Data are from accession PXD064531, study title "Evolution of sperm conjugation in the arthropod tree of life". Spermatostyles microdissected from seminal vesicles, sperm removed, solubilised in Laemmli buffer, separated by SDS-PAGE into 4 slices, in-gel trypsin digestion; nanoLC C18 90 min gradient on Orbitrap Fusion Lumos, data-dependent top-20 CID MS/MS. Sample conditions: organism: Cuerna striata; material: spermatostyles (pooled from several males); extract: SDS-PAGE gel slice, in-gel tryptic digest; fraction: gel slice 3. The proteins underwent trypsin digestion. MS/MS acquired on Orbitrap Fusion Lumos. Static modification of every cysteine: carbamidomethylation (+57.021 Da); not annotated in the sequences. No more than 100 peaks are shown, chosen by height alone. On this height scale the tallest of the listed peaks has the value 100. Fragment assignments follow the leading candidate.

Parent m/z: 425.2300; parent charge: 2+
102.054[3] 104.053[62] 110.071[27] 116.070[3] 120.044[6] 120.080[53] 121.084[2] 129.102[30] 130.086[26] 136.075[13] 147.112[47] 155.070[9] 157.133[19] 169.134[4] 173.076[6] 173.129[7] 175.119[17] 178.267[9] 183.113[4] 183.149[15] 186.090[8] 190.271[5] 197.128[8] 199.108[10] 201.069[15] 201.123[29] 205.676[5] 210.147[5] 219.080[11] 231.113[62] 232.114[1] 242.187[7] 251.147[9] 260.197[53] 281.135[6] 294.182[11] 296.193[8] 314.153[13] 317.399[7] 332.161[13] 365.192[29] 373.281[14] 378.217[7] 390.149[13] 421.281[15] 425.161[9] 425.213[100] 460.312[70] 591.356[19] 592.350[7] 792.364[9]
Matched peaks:
ion	m/z
y1 +K	147.112
y2 +L	260.197
y3 +L	373.281
y4 +S	460.312
y5 +M	591.356
b3 +(pyro)-QFM	390.149
y1-H2O	129.102
y1-NH3	130.086
y2-H2O	242.187
a2	231.113
internal SL-CO	173.129
internal SL-H2O	183.113
internal MS-H2O	201.069
internal SL	201.123
internal MS	219.080
internal MSL-H2O	314.153
internal MSL	332.161
M immonium	104.053
F immonium	120.080
F immonium M+1	121.084
a2 M+1	232.114
Peptide call: (pyro)-QFMSLLK
Probability correct: 99%
Calculated monoisotopic mass: 848.4466 Da | Explained intensity: 59% | From protein: MICOS complex subunit MIC60 (g.36590, A0A1B6F2J6) | Observed mass: 848.445 Da | Stretches of unproven order: Q1-F2